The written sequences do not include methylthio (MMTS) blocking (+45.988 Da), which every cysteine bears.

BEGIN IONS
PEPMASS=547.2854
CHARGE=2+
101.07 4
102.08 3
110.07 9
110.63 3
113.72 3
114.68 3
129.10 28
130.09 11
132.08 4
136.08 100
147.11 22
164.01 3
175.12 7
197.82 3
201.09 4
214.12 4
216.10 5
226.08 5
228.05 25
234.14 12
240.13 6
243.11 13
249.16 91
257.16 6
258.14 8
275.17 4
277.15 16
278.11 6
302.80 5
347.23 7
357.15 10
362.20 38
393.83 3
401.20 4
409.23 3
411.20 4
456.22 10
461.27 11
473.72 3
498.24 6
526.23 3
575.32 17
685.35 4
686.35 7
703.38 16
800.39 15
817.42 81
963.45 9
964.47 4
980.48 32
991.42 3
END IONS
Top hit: IYNQNVSQK (confidence 0.99)
Formula: C47H76N14O16 | Monoisotopic mass: 1092.5564 Da | Precursor error: -0.1 ppm | Cleavages seen: 8 of 8 | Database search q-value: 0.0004 | Protein: Proton-transporting V-type ATPase complex assembly regulator TMEM9 (TMEM9, Q9P0T7) | Location: 43-51 | Measured neutral mass: 1092.556 Da | Cleavage: one end was not made by the enzyme
Fragment ions: 101.07 Imm-Q, 129.10 y1-H2O, 130.09 y1-NH3, 136.08 Imm-Y, 147.11 y1, 214.12 int. NV, 216.10 int. SQ, 243.11 int. NQ, 249.16 a2, 257.16 y2-H2O, 258.14 y2-NH3, 275.17 y2, 277.15 b2, 278.11 int. YN, 357.15 int. NQN, 362.20 y3, 456.22 int. NQNV, 461.27 y4, 575.32 y5, 685.35 y6-H2O, 686.35 y6-NH3, 703.38 y6, 800.39 y7-NH3, 817.42 y7, 963.45 y8-NH3, 980.48 y8

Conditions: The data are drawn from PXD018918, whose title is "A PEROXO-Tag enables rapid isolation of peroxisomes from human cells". Sample from Homo sapiens. Sample details: strain: HEK293T; material: whole-cell lysate; extract: none (whole-cell digest); pool: Control-PEROXO and HA-PEROXO cells combined, high pH fractionated. Digested with trypsin. The instrument in this experiment was Q Exactive HF-X.